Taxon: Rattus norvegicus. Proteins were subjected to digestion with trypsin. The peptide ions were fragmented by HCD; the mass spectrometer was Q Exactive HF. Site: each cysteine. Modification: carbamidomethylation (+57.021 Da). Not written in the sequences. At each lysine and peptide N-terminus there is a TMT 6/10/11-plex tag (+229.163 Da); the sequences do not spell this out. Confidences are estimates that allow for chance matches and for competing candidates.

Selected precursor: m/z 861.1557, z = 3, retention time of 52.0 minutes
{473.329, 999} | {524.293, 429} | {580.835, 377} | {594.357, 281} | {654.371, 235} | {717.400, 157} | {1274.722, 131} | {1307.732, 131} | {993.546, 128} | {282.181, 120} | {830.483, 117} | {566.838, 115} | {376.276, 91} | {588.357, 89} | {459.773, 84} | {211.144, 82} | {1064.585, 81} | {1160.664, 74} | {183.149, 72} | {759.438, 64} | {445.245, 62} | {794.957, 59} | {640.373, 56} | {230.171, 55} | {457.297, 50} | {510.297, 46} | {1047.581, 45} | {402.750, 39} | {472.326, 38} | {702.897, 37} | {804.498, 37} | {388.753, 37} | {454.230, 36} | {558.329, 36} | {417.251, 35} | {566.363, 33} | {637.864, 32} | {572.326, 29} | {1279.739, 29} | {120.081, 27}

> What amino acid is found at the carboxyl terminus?
Lysine, symbol K.

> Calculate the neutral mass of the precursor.
Take the m/z, subtract 1.00728, multiply what remains by 3, and you get 2580.445 Da.

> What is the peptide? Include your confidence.
NLHPLNELFPLAYIEDPK (99%)

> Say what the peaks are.
120.081: imm. F
183.149: int PL-CO
211.144: int PL
230.171: intact tag
282.181: int PLA
376.276: y1
402.750: b5++
445.245: int PLAY
454.230: int PLNE
457.297: b2
459.773: b6++
473.329: y2
524.293: b7++
558.329: int PLAYI
566.363: a3
572.326: b8-NH3++
580.835: b8++
588.357: y3
594.357: b3
637.864: y9++
654.371: b9++
702.897: b10++
717.400: y4
759.438: b11++
794.957: b12++
804.498: b5
830.483: y5
993.546: y6
1047.581: b7
1064.585: y7
1160.664: b8
1274.722: y9
1279.739: a9
1307.732: b9

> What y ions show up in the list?
y1, y2, y3, y4, y5, y6, y7 and y9.